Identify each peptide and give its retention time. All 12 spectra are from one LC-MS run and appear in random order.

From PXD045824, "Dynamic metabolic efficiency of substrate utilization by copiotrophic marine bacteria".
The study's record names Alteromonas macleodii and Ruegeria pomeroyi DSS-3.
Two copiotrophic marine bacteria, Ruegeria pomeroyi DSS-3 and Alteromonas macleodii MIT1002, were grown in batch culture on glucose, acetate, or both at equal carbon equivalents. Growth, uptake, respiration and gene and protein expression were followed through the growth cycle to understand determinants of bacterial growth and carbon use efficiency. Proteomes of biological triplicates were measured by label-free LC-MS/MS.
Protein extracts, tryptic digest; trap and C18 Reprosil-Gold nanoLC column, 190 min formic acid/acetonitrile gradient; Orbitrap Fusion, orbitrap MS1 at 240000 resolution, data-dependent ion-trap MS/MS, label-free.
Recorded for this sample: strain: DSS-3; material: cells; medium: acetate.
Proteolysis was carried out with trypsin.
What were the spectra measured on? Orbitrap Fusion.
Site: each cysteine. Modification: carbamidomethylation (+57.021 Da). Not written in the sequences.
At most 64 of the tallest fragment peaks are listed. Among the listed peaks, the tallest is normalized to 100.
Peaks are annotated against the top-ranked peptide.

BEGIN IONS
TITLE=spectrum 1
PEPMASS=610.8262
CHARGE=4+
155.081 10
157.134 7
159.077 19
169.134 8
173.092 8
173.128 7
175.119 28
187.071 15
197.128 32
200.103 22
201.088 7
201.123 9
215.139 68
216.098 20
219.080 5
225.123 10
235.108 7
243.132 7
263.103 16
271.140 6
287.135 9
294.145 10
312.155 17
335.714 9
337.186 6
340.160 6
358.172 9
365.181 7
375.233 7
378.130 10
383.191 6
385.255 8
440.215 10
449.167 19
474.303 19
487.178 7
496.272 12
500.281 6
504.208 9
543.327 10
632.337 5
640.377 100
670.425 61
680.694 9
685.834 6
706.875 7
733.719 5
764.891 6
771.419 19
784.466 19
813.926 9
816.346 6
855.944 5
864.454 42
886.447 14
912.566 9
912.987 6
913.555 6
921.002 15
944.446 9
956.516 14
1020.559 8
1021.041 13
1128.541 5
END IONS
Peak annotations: 175.119 -> y(1) +R, 375.233 -> y(3) +SL, 474.303 -> y(4) +V, 670.425 -> y(6) +PV, 335.714 -> y(6)++, 784.466 -> y(7) +N, 912.566 -> y(8) +K, 706.875 -> y(12)++, 813.926 -> y(14)++ +VD, 864.454 -> y(15)++ +T, 921.002 -> y(16)++ +I, 956.516 -> y(17)++ +A, 1020.559 -> y(19)++ +GA, 680.694 -> y(19)+++, 243.132 -> b(2) +EI, 855.944 -> y(15)-NH3++, 225.123 -> b(2)-H2O, 312.155 -> b(3)-H2O, 383.191 -> b(4)-H2O, 440.215 -> b(5)-H2O, 215.139 -> a(2), 159.077 -> internal-SA, 169.134 -> internal-PV-CO, 173.128 -> internal-IS-CO, 197.128 -> internal-PV, 200.103 -> internal-AGA, 201.123 -> internal-IS, 216.098 -> internal-SAG, 271.140 -> internal-AGAA, 287.135 -> internal-SAGA, 358.172 -> internal-NDK
Peptide matches: {"EISAGAAITVDRDNDKNPVVSLR": "confident"}
Another precursor seems to contribute: ADFDMPGTPIR, charge 2, m/z 610.29; its peaks: 187.071 -> b(2), 385.255 -> y(3), 449.167 -> b(4), 543.327 -> y(5), 640.377 -> y(6), 771.419 -> y(7), 886.447 -> y(8)
tR = 82.7 min

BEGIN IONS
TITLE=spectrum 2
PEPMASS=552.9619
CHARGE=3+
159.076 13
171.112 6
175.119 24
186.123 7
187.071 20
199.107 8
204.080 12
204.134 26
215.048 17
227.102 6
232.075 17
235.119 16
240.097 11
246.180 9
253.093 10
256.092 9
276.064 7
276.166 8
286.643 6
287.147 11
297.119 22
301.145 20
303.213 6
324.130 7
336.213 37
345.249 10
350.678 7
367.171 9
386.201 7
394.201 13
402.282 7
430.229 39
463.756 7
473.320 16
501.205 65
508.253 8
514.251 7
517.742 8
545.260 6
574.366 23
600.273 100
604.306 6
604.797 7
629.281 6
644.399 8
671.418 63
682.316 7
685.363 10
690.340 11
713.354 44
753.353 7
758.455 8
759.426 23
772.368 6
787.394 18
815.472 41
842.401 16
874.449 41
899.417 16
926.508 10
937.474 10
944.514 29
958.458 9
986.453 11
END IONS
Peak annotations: 175.119 -> y(1) +R, 303.213 -> y(2) +K, 402.282 -> y(3) +V, 473.320 -> y(4) +A, 574.366 -> y(5) +T, 671.418 -> y(6) +P, 336.213 -> y(6)++, 758.455 -> y(7) +S, 815.472 -> y(8) +G, 944.514 -> y(9) +E, 501.205 -> b(5), 600.273 -> b(6) +V, 713.354 -> b(7) +I, 842.401 -> b(8) +E, 899.417 -> b(9) +G, 986.453 -> b(10) +S, 926.508 -> y(9)-H2O, 463.756 -> y(9)-H2O++, 685.363 -> a(7), 958.458 -> a(10), 159.076 -> internal-EG-CO, 171.112 -> internal-AV, 187.071 -> internal-EG, 199.107 -> internal-PT
Peptide matches: {"DRGGDVIEGSPTAVKR": "confident"}
Another precursor seems to contribute: QQGAPHVALAHDPEGK, charge 3, m/z 552.28; its peaks: 204.134 -> y(2), 430.229 -> y(4), 545.260 -> y(5), 682.316 -> y(6), 753.353 -> y(7), 937.474 -> y(9)
tR = 45.8 min

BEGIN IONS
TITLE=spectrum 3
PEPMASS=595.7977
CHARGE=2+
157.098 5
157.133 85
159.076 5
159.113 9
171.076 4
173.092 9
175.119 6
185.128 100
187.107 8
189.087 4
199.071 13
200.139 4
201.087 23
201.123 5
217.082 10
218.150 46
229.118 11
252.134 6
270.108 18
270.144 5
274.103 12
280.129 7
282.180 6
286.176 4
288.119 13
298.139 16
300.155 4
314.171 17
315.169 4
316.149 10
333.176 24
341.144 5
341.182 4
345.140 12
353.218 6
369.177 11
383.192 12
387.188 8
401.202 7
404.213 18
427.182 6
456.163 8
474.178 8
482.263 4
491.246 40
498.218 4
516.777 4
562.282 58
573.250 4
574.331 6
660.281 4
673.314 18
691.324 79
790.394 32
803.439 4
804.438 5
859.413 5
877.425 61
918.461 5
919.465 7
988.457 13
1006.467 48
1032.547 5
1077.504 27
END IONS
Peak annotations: 218.150 -> y(2) +AK, 333.176 -> y(3) +D, 404.213 -> y(4) +A, 491.246 -> y(5) +S, 562.282 -> y(6) +A, 691.324 -> y(7) +E, 790.394 -> y(8) +V, 877.425 -> y(9) +S, 1006.467 -> y(10) +E, 1077.504 -> y(11) +A, 185.128 -> b(2) +LA, 314.171 -> b(3) +E, 401.202 -> b(4) +S, 200.139 -> y(2)-H2O, 201.123 -> y(2)-NH3, 315.169 -> y(3)-H2O, 316.149 -> y(3)-NH3, 387.188 -> y(4)-NH3, 673.314 -> y(7)-H2O, 859.413 -> y(9)-H2O, 988.457 -> y(10)-H2O, 383.192 -> b(4)-H2O, 482.263 -> b(5)-H2O, 157.133 -> a(2), 286.176 -> a(3), 159.076 -> internal-AS, 159.113 -> internal-SV-CO, 173.092 -> internal-AE-CO, 187.107 -> internal-SV, 189.087 -> internal-ES-CO, 199.071 -> internal-ES-H2O, 201.087 -> internal-AE, 217.082 -> internal-ES, 229.118 -> internal-VE, 270.108 -> internal-AES-H2O, 274.103 -> internal-SAD, 288.119 -> internal-AES, 300.155 -> internal-VEA, 345.140 -> internal-ASAD
Peptide matches: {"LAESVEASADAK": "confident"}
tR = 45.2 min

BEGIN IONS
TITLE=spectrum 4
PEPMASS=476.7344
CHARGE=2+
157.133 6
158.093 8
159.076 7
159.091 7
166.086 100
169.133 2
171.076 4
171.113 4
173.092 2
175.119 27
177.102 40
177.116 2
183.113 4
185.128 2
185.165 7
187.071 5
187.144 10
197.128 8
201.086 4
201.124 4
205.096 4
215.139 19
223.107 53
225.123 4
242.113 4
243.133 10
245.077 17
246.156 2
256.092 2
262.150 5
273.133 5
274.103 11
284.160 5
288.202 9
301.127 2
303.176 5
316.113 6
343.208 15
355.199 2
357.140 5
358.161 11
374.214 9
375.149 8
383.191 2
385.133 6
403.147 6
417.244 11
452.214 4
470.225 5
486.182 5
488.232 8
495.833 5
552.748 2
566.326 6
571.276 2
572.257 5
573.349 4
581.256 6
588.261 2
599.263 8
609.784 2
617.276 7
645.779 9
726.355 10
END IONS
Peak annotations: 166.086 -> y(1) +F, 223.107 -> y(2) +G, 215.139 -> b(2) +LT, 488.232 -> b(5) +SAD, 617.276 -> b(6) +E, 205.096 -> y(2)-H2O, 197.128 -> b(2)-H2O, 284.160 -> b(3)-H2O, 355.199 -> b(4)-H2O, 470.225 -> b(5)-H2O, 599.263 -> b(6)-H2O, 187.144 -> a(2), 256.092 -> internal-SAD-H2O, 274.103 -> internal-SAD, 316.113 -> internal-ADE, 358.161 -> internal-DEL, 375.149 -> internal-TSAD, 403.147 -> internal-SADE
Peptide matches: {"LTSADELGF": "confident"}
tR = 95.8 min

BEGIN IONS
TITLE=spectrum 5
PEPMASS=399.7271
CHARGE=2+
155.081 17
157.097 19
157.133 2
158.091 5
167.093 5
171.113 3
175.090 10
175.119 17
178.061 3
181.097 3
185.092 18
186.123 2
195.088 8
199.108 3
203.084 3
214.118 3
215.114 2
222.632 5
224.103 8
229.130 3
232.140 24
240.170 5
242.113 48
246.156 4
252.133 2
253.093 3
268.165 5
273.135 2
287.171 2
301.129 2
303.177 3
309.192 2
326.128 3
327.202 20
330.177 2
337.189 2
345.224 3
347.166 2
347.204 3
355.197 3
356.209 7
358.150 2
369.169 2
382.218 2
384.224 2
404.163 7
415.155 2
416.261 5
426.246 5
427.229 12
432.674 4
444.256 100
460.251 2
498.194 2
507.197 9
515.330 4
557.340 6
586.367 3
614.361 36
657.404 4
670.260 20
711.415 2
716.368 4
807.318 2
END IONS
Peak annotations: 175.119 -> y(1) +R, 246.156 -> y(2) +A, 347.204 -> y(3) +T, 444.256 -> y(4) +P, 222.632 -> y(4)++, 557.340 -> y(5) +I, 614.361 -> y(6) +G, 711.415 -> y(7) +P, 356.209 -> y(7)++, 185.092 -> b(2) +SP, 242.113 -> b(3) +G, 355.197 -> b(4) +I, 158.091 -> y(1)-NH3, 229.130 -> y(2)-NH3, 330.177 -> y(3)-NH3, 426.246 -> y(4)-H2O, 427.229 -> y(4)-NH3, 224.103 -> b(3)-H2O, 337.189 -> b(4)-H2O, 157.097 -> a(2), 214.118 -> a(3), 327.202 -> a(4), 155.081 -> internal-PG, 171.113 -> internal-GI, 181.097 -> internal-PT-H2O, 199.108 -> internal-PT, 268.165 -> internal-PGI
Peptide matches: {"SPGIPTAR": "confident"}
tR = 43.0 min

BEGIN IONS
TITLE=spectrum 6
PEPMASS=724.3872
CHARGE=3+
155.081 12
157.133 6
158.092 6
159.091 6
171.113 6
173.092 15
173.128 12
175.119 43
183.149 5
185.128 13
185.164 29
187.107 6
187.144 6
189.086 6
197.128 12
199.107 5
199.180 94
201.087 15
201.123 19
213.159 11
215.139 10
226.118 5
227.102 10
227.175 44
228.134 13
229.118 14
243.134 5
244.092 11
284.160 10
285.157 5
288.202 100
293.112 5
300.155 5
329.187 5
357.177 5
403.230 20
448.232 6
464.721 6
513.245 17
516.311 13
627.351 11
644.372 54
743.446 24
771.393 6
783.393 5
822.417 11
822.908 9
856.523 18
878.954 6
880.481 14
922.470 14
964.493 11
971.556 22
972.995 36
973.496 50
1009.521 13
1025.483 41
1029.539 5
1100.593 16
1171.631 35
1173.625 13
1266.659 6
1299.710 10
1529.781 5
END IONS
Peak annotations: 175.119 -> y(1) +R, 288.202 -> y(2) +L, 403.230 -> y(3) +D, 516.311 -> y(4) +I, 644.372 -> y(5) +Q, 743.446 -> y(6) +V, 856.523 -> y(7) +L, 971.556 -> y(8) +D, 1100.593 -> y(9) +E, 1171.631 -> y(10) +A, 1529.781 -> y(13) +DDK, 822.417 -> y(14)++ +N, 878.954 -> y(15)++ +L, 922.470 -> y(16)++ +S, 972.995 -> y(17)++ +T, 1029.539 -> y(18)++ +L, 227.175 -> b(2) +IL, 158.092 -> y(1)-NH3, 627.351 -> y(5)-NH3, 964.493 -> y(17)-NH3++, 199.180 -> a(2), 173.092 -> internal-AE-CO, 173.128 -> internal-SL-CO, 185.164 -> internal-LV-CO, 187.144 -> internal-LT-CO, 189.086 -> internal-TS, 197.128 -> internal-LT-H2O, 201.087 -> internal-AE, 201.123 -> internal-SL, 213.159 -> internal-LV, 215.139 -> internal-LT, 228.134 -> internal-LN, 229.118 -> internal-DL, 357.177 -> internal-QID, 973.496 -> y(17)++ isotope
Peptide matches: {"ILTSLNDDKAEDLVQIDLR": "confident"}
tR = 104.8 min

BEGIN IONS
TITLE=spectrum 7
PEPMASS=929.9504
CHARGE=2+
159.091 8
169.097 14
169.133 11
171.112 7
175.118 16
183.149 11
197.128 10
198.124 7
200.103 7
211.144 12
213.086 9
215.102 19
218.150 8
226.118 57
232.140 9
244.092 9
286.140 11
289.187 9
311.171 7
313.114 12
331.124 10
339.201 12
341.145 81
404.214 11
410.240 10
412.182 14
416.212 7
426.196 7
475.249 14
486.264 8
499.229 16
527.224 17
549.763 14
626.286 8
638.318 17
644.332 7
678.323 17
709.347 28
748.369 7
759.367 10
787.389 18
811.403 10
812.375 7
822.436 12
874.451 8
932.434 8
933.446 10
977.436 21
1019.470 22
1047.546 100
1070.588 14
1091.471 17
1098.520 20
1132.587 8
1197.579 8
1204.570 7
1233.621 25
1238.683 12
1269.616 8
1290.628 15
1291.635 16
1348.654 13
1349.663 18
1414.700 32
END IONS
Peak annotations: 218.150 -> y(2) +AK, 289.187 -> y(3) +A, 404.214 -> y(4) +D, 475.249 -> y(5) +A, 638.318 -> y(6) +Y, 709.347 -> y(7) +A, 822.436 -> y(8) +I, 1047.546 -> y(10) +PQ, 1233.621 -> y(11) +W, 1348.654 -> y(12) +D, 787.389 -> y(14)++ +PQ, 215.102 -> b(2) +VD, 286.140 -> b(3) +A, 1204.570 -> b(11)-NH3, 339.201 -> internal-PQI, 341.145 -> internal-PQD, 410.240 -> internal-PQIA, 412.182 -> internal-DAPQ, 527.224 -> internal-PQDW, 159.091 -> Imm-W, 1349.663 -> y(12) isotope
Peptide matches: {"VDAPQDWPQIAYADAAK": "confident"}
tR = 100.8 min

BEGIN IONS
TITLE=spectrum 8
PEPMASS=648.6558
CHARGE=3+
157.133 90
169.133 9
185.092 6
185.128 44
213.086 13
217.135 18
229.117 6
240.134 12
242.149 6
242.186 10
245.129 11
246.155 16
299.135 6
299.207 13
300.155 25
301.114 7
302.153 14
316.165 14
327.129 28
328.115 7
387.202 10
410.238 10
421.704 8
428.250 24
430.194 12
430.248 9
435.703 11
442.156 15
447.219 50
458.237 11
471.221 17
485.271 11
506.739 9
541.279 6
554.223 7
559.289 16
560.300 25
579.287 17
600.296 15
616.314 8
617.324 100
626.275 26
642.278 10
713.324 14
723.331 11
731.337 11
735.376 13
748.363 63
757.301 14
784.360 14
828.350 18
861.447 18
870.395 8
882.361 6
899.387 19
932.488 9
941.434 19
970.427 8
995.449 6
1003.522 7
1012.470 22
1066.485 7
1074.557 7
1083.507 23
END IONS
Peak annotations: 447.219 -> y(4), 560.300 -> y(5) +L, 617.324 -> y(6) +G, 748.363 -> y(7) +M, 861.447 -> y(8) +L, 932.488 -> y(9) +A, 1003.522 -> y(10) +A, 1074.557 -> y(11) +A, 185.128 -> b(2) +AI, 300.155 -> b(3) +D, 626.275 -> b(6) +PDN, 723.331 -> b(7) +P, 870.395 -> b(8) +F, 941.434 -> b(9) +A, 1012.470 -> b(10) +A, 1083.507 -> b(11) +A, 301.114 -> y(3)-H2O, 430.194 -> y(4)-NH3, 600.296 -> y(6)-NH3, 731.337 -> y(7)-NH3, 458.237 -> y(9)-NH3++, 995.449 -> b(10)-NH3, 1066.485 -> b(11)-NH3, 157.133 -> a(2), 185.092 -> internal-DP-CO, 213.086 -> internal-DP, 217.135 -> internal-PF-CO, 229.117 -> internal-ID, 242.186 -> internal-LK, 245.129 -> internal-PF, 299.207 -> internal-GLK, 302.153 -> internal-LMG, 316.165 -> internal-PFA, 327.129 -> internal-PDN, 328.115 -> internal-DPD, 387.202 -> internal-PFAA, 428.250 -> internal-GLKE, 430.248 -> internal-MGLK, 442.156 -> internal-DPDN
Peptide matches: {"AIDPDNPFAAALMGLKEGN": "confident"}
tR = 129.7 min

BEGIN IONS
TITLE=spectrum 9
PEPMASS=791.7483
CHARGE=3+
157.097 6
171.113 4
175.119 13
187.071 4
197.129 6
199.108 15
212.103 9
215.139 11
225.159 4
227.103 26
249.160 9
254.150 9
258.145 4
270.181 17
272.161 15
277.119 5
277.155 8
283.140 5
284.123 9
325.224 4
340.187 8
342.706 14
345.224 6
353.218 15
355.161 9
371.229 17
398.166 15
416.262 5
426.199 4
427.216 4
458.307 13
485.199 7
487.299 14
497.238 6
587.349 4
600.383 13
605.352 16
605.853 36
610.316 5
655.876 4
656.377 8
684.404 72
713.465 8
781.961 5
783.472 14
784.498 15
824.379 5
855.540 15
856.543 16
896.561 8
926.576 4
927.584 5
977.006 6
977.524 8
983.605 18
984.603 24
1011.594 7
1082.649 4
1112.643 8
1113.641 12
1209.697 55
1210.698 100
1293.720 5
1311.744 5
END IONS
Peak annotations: 175.119 -> y(1) +R, 345.224 -> y(3) +VA, 458.307 -> y(4) +L, 587.349 -> y(5) +E, 684.404 -> y(6) +P, 342.706 -> y(6)++, 783.472 -> y(7) +V, 896.561 -> y(8) +L, 1293.720 -> y(12), 277.155 -> b(2) +YL, 249.160 -> a(2), 283.140 -> internal-PNA, 340.187 -> internal-PEL, 398.166 -> internal-PNAD, 427.216 -> internal-PELS, 610.316 -> internal-PNADLV
Peptide matches: {"YLFETPELSPNADLVPELVAR": "confident"}
Another precursor seems to contribute: VGLTPEGAAALIAAGLR, charge 2, m/z 790.46; its peaks: 157.097 -> b(2), 270.181 -> b(3), 371.229 -> b(4), 416.262 -> y(4), 487.299 -> y(5), 600.383 -> y(6), 713.465 -> y(7), 855.540 -> y(9), 926.576 -> y(10), 983.605 -> y(11), 1112.643 -> y(12), 1209.697 -> y(13)
tR = 131.2 min

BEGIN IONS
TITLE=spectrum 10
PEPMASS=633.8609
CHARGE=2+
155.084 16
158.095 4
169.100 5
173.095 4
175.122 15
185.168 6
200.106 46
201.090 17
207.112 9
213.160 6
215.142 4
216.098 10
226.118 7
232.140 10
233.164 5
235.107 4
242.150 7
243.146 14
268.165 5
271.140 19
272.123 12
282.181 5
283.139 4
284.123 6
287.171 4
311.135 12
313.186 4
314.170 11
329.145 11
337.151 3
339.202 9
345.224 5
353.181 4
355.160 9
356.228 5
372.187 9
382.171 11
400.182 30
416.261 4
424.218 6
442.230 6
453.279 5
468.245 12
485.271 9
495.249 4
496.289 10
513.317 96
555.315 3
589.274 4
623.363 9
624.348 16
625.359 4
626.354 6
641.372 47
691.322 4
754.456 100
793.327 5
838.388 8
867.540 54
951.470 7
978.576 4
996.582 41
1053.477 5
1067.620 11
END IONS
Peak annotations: 232.140 -> y(2) +GR, 345.224 -> y(3) +L, 416.261 -> y(4) +A, 513.317 -> y(5) +P, 641.372 -> y(6) +Q, 754.456 -> y(7) +L, 867.540 -> y(8) +I, 996.582 -> y(9) +E, 1067.620 -> y(10) +A, 271.140 -> b(4), 400.182 -> b(5) +E, 626.354 -> b(7) +IL, 496.289 -> y(5)-NH3, 624.348 -> y(6)-NH3, 978.576 -> y(9)-H2O, 382.171 -> b(5)-H2O, 243.146 -> a(4), 372.187 -> a(5), 226.118 -> internal-QP, 242.150 -> internal-LQ, 272.123 -> internal-AAE, 282.181 -> internal-PAL, 314.170 -> internal-AEI, 329.145 -> internal-GAAE, 339.202 -> internal-LQP
Peptide matches: {"AGAAEILQPALGR": "confident"}
tR = 82.6 min

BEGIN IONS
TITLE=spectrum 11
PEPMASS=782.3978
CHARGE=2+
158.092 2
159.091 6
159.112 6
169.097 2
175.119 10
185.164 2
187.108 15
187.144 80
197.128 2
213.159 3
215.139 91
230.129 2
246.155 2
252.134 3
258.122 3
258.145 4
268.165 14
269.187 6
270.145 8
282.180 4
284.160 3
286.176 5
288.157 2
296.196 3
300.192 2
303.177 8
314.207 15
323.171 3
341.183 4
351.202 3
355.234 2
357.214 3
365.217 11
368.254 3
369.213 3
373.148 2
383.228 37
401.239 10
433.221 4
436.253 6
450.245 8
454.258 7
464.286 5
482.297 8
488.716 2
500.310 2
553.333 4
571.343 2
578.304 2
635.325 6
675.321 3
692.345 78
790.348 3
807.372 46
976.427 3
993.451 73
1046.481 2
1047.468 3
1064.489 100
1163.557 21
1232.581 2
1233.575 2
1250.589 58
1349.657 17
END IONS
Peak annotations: 175.119 -> y(1) +R, 246.155 -> y(2) +A, 303.177 -> y(3) +G, 450.245 -> y(4) +F, 578.304 -> y(5) +Q, 635.325 -> y(6) +G, 692.345 -> y(7) +G, 807.372 -> y(8) +D, 993.451 -> y(9) +W, 1064.489 -> y(10) +A, 1163.557 -> y(11) +V, 1250.589 -> y(12) +S, 1349.657 -> y(13) +V, 215.139 -> b(2) +TL, 314.207 -> b(3) +V, 401.239 -> b(4) +S, 500.310 -> b(5) +V, 571.343 -> b(6) +A, 158.092 -> y(1)-NH3, 433.221 -> y(4)-NH3, 790.348 -> y(8)-NH3, 976.427 -> y(9)-NH3, 488.716 -> y(9)-NH3++, 1046.481 -> y(10)-H2O, 1047.468 -> y(10)-NH3, 1232.581 -> y(12)-H2O, 197.128 -> b(2)-H2O, 296.196 -> b(3)-H2O, 383.228 -> b(4)-H2O, 482.297 -> b(5)-H2O, 553.333 -> b(6)-H2O, 187.144 -> a(2), 159.112 -> internal-VS-CO, 169.097 -> internal-VS-H2O, 185.164 -> internal-LV-CO, 187.108 -> internal-VS, 213.159 -> internal-LV, 230.129 -> internal-AW-CO, 258.122 -> internal-AW, 258.145 -> internal-SVA, 268.165 -> internal-VSV-H2O, 282.180 -> internal-LVS-H2O, 286.176 -> internal-VSV, 300.192 -> internal-LVS, 357.214 -> internal-VSVA, 373.148 -> internal-AWD, 159.091 -> Imm-W, 1233.575 -> y(12)-H2O isotope
Peptide matches: {"TLVSVAWDGGQFGAR": "confident"}
tR = 102.3 min

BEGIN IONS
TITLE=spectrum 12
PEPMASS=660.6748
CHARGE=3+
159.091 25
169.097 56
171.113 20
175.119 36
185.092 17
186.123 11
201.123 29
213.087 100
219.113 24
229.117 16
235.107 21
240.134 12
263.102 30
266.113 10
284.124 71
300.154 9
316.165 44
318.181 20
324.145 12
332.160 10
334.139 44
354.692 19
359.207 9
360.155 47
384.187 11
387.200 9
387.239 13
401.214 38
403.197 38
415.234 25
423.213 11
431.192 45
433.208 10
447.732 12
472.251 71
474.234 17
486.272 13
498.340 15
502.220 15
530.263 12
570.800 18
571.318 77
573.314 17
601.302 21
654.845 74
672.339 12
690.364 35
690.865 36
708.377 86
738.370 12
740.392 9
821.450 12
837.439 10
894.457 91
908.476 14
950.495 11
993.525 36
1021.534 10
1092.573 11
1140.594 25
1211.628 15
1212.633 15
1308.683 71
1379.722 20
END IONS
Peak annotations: 175.119 -> y(1) +R, 401.214 -> y(3) +PE, 472.251 -> y(4) +A, 571.318 -> y(5) +V, 708.377 -> y(6) +H, 354.692 -> y(6)++, 894.457 -> y(7) +W, 447.732 -> y(7)++, 993.525 -> y(8) +V, 1140.594 -> y(9) +F, 570.800 -> y(9)++, 1211.628 -> y(10) +A, 1308.683 -> y(11) +P, 654.845 -> y(11)++, 1379.722 -> y(12) +A, 690.364 -> y(12)++, 169.097 -> b(2) +AP, 284.124 -> b(3) +D, 431.192 -> b(4) +F, 601.302 -> b(6) +AV, 672.339 -> b(7) +A, 384.187 -> y(3)-NH3, 266.113 -> b(3)-H2O, 403.197 -> a(4), 171.113 -> internal-AV, 185.092 -> internal-PD-CO, 213.087 -> internal-PD, 219.113 -> internal-FA, 235.107 -> internal-DF-CO, 240.134 -> internal-APA, 263.102 -> internal-DF, 316.165 -> internal-PAF, 318.181 -> internal-FAV, 324.145 -> internal-WH, 334.139 -> internal-DFA, 360.155 -> internal-PDF, 387.200 -> internal-APAF, 415.234 -> internal-PAFV, 423.213 -> internal-VWH, 433.208 -> internal-DFAV, 530.263 -> internal-PDFAV, 738.370 -> internal-PAFVWH, 159.091 -> Imm-W, 690.865 -> y(12)++ isotope, 1212.633 -> y(10) isotope
Peptide matches: {"APDFAVAPAFVWHVAPER": "confident"}
tR = 114.2 min